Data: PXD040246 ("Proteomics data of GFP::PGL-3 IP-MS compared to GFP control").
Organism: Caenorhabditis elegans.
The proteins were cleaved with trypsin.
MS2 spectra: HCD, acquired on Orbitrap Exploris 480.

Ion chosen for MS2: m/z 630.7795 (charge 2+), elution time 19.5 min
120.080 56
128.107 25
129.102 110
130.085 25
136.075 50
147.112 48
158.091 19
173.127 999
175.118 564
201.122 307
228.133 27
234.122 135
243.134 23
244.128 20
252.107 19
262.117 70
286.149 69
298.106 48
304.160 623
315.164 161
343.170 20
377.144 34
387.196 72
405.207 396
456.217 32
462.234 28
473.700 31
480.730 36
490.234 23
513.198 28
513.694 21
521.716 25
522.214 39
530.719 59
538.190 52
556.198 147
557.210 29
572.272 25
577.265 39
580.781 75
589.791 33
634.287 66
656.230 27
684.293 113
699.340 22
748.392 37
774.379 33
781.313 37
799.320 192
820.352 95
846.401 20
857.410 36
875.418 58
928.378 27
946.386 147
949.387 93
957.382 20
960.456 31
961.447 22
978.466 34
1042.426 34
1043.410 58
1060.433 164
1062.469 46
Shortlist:
  SINFDKC(triox)TER, probability 0.90
Modified residues: trioxidation on C7 | Molecular formula: C50H81N15O21S | Theoretical neutral mass: 1259.5452 Da | Share of listed intensity explained: 78% | Order not shown by the fragments: S1-I2
Ion assignments:
173.127 a2
304.160 y2
175.118 y1
405.207 y3
201.122 b2
799.320 y6
1060.433 y8
315.164 b3
946.386 y7
556.198 y4
234.122 internal NF-CO
684.293 y5
387.196 y3-H2O
262.117 internal NF
286.149 y2-H2O
530.719 y8++
1043.410 y8-NH3
120.080 imm F
538.190 y4-H2O
577.265 b5
781.313 y6-H2O
1042.426 y8-H2O
377.144 internal NFD
473.700 y7++
462.234 b4
228.133 internal IN
928.378 y7-H2O
521.716 y8-H2O++
244.128 internal DK
158.091 y1-NH3